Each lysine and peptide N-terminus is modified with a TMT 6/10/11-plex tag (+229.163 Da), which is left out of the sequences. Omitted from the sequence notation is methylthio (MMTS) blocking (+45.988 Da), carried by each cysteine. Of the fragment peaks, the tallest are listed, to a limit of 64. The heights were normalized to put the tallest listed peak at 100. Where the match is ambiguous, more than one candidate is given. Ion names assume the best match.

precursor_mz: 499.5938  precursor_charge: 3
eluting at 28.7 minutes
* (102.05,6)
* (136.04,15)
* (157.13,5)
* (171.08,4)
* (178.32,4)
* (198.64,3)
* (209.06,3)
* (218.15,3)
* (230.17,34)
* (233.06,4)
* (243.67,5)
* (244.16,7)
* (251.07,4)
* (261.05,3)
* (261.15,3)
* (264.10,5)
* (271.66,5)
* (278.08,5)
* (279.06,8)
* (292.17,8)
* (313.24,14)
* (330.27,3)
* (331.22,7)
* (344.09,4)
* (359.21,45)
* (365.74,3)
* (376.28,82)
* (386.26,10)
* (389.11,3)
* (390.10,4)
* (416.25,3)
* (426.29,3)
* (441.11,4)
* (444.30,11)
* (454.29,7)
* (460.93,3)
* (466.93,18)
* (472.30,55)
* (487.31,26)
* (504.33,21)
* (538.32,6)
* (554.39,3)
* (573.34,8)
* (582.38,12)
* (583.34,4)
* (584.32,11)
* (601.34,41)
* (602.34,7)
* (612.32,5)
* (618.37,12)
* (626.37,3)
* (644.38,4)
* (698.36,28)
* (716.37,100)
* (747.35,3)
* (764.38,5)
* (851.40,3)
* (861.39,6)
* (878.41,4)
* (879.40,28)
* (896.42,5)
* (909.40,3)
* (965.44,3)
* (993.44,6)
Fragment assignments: 102.05 is imm E, 230.17 is intact tag, 244.16 is y2-NH3++, 251.07 is int DM(+31.99)-CO, 278.08 is int M(+31.99)N, 279.06 is int DM(+31.99), 331.22 is a1, 359.21 is b1, 376.28 is y1, 444.30 is a2, 454.29 is b2-H2O, 472.30 is b2, 487.31 is y2-NH3, 504.33 is y2, 573.34 is a3, 601.34 is b3, 618.37 is y3, 698.36 is b4-H2O, 716.37 is b4, 764.38 is y4-NH3, 851.40 is a5, 861.39 is b5-H2O, 879.40 is b5, 965.44 is a6, 993.44 is b6
Plausible peptides:
1) ELEDM(+31.99)NQK	0.90
Mods: dioxidation on M5
Elemental formula: C56[13C]8H107N13[15N]2O23S
Monoisotopic mass: 1495.7594 Da
Precursor error: +0.1 ppm
Protein's organism: Mus musculus
Stretches of unproven order: none

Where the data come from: The sample material stems from Mus musculus. Sample conditions: strain: C57BL/6J; material: quadriceps muscle; extract: TiO2 phosphopeptide enrichment (acetyl-lysine flow-through); sex: female; mixed groups: young, aged, aged + Corylin, pooled reference. Enzyme: trypsin. The spectra were recorded on Orbitrap Fusion Lumos.